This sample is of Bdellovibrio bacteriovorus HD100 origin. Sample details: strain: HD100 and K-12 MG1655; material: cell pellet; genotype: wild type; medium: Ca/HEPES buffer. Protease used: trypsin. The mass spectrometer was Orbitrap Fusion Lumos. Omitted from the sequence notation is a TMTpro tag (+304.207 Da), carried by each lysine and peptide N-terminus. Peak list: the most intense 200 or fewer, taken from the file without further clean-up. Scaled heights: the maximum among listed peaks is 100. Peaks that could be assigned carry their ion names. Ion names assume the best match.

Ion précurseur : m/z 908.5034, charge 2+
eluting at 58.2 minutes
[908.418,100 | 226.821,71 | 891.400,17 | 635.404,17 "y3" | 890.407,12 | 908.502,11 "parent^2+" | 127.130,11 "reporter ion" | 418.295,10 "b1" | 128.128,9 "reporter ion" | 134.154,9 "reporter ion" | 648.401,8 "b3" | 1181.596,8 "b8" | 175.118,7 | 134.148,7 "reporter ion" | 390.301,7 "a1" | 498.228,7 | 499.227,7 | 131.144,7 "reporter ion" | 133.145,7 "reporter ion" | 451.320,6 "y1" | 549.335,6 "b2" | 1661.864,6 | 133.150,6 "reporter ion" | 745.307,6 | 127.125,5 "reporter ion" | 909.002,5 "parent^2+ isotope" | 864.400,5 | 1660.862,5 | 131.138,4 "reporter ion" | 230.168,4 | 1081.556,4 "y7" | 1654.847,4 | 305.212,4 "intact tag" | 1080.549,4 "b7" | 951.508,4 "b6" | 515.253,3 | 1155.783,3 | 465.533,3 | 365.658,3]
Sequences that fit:
1. IMVSSEETPSK: high, 99%
Monoisotopic mass: 1814.9945 Da; Intensity explained: 37%; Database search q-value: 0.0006; Source protein: histidine kinase (Bd3359, Q6MI20); Species: Bdellovibrio bacteriovorus; Observed mass: 1814.992 Da